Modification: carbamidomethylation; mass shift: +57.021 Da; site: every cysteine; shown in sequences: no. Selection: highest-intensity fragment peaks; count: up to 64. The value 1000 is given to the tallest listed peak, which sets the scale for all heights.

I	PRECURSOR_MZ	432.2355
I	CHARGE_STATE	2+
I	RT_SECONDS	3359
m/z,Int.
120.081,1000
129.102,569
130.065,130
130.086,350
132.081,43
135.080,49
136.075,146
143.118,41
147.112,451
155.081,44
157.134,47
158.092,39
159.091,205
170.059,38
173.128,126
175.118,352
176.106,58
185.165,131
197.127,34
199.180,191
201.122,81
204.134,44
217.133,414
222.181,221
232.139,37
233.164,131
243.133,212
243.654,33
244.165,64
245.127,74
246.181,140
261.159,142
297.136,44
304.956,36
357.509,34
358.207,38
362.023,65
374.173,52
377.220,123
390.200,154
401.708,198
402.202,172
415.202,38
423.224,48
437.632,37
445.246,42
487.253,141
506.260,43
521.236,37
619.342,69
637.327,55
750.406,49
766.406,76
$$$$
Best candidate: PFLEMVK (very strong, 99%)
Modified residues: none
Monoisotopic mass: 862.4623 Da
Error: -6.7 ppm
Bond coverage: 6 of 6
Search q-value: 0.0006
Protein match: Sister chromatid cohesion protein PDS5 homolog A (Pds5a, Q6A026)
Position in protein: 605-611
Residues whose order the peaks leave open: none
Peak annotations: [(120.081, "immonium F"), (129.102, "y1-H2O"), (147.112, "y1"), (217.133, "a2"), (130.086, "y1-NH3"), (243.133, "int LE"), (390.200, "int FLE"), (261.159, "int FL"), (487.253, "b4"), (246.181, "y2"), (233.164, "int FL-CO"), (377.220, "y3"), (766.406, "y6"), (245.127, "b2"), (619.342, "y5"), (374.173, "int LEM"), (423.224, "prec-H2O²⁺"), (506.260, "y4"), (358.207, "b3"), (521.236, "int FLEM")]

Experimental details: The sample comes from Mus musculus. Recorded for this sample: material: male germ cells; fraction: fraction 4. Protein digestion was performed with trypsin. The spectra come from Q Exactive HF, and fragmentation was by HCD.